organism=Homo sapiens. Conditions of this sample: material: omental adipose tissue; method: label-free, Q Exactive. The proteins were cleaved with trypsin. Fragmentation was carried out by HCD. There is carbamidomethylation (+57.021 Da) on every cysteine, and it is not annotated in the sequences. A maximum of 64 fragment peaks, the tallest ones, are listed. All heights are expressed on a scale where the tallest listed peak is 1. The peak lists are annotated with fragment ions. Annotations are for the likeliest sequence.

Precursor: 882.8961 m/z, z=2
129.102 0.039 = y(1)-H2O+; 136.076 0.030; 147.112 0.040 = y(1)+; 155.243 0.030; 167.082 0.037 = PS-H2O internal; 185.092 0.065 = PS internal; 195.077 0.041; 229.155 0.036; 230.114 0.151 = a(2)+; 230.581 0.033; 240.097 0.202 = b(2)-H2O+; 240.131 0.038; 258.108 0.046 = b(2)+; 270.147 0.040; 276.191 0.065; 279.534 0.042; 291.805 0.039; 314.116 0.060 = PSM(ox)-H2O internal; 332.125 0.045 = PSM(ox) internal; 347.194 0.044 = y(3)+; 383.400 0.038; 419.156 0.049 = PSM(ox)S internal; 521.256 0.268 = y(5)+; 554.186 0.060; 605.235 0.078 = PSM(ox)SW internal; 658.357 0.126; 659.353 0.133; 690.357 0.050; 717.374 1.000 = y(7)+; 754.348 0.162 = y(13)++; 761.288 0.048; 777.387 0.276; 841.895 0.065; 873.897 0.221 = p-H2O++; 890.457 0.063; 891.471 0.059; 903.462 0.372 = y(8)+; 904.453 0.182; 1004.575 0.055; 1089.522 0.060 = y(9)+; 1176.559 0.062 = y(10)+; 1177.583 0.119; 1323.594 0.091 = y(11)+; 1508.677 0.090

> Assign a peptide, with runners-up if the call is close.
QEPSM(ox)SWWPVSSAEK
How sure: 0.99
Alternative assignments: none in contention

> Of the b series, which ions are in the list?
b2.

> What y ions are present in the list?
y1, y3, y5, y7, y8, y9, y10, y11 and y13.

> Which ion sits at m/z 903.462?
The peak at m/z 903.462 comes from y(8)+, that is, the last 8 residues (WPVSSAEK), charge 1+.

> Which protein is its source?
Integrin alpha-7 (ITGA7, Q13683), residues 972 to 986.